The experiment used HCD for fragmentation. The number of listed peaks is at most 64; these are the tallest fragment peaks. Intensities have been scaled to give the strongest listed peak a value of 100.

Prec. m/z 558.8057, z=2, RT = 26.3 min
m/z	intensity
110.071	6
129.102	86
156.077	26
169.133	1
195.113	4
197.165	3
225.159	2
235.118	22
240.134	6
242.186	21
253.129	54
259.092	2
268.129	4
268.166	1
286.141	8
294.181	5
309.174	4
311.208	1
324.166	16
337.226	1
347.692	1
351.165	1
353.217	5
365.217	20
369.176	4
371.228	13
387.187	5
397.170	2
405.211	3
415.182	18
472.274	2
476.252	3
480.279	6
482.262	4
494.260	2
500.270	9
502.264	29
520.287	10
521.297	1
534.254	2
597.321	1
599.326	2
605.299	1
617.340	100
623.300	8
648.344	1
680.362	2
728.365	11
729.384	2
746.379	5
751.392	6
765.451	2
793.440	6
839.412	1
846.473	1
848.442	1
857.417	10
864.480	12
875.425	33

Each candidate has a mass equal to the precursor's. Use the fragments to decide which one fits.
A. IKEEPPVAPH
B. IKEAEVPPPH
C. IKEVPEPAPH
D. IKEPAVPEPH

A fits best. b and y ions matched to peaks: 16 for A, 8 for B, 10 for C and 8 for D.

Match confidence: 99%
Peaks accounted for: immonium H = 110.071; y1 = 156.077; PP internal = 195.113; b2-NH3 = 225.159; y2-H2O = 235.118; b2 = 242.186; y2 = 253.129; EE internal = 259.092; PVA internal = 268.166; PPV internal = 294.181; y6 2+ = 309.174; y3 = 324.166; b6 2+ = 347.692; b3-H2O = 353.217; PPVA internal = 365.217; KEE-H2O internal = 369.176; b3 = 371.228; KEE internal = 387.187; a4 = 472.274; b4-H2O = 482.262; b4 = 500.270; y9 2+ = 502.264; y5 = 520.287; b5 = 597.321; y6 = 617.340; y7-H2O = 728.365; y7 = 746.379; a7 = 765.451; b7 = 793.440; b8-H2O = 846.473; y8-H2O = 857.417; b8 = 864.480; y8 = 875.425